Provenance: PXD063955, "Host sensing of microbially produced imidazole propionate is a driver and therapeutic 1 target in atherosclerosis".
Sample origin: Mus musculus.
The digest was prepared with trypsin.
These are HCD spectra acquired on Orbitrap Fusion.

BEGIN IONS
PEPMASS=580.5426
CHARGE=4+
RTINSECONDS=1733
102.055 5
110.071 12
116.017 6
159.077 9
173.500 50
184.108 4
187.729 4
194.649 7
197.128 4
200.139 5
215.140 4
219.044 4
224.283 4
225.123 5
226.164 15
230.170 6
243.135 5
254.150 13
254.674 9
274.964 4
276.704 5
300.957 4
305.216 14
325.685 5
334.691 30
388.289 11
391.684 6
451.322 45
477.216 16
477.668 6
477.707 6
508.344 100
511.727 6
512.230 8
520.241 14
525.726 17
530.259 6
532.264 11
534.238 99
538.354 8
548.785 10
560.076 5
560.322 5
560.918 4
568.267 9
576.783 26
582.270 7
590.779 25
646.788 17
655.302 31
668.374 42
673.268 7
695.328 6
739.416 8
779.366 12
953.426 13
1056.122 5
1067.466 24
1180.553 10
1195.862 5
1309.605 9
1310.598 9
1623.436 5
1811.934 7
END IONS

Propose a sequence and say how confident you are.
TGVHHYSGNNIELGTAC(+57.02)GK(+304.21)
Conf.: confident

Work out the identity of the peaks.
451.322: y1 | 226.164: y1++ | 508.344: y2 | 254.674: y2++ | 668.374: y3 | 334.691: y3++ | 739.416: y4 | 159.077: b2 | 532.264: b5 | 695.328: b6 | 391.684: b7++ | 953.426: b9 | 477.216: b9++ | 1067.466: b10 | 534.238: b10++ | 1180.553: b11 | 590.779: b11++ | 1309.605: b12 | 655.302: b12++ | 525.726: b10-NH3++ | 582.270: b11-NH3++ | 646.788: b12-NH3++ | 215.140: internal IE-CO | 225.123: internal IE-H2O | 243.135: internal IE | 102.055: E immonium | 110.071: H immonium | 305.216: tag ion | 1310.598: b12 isotope

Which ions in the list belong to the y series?
y1, y2, y3 and y4.

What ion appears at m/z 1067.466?
m/z 1067.466 is assigned as b10, that is, the first 10 residues (TGVHHYSGNN), charge 1+.

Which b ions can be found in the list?
b2, b5, b6, b7, b9, b10, b11 and b12.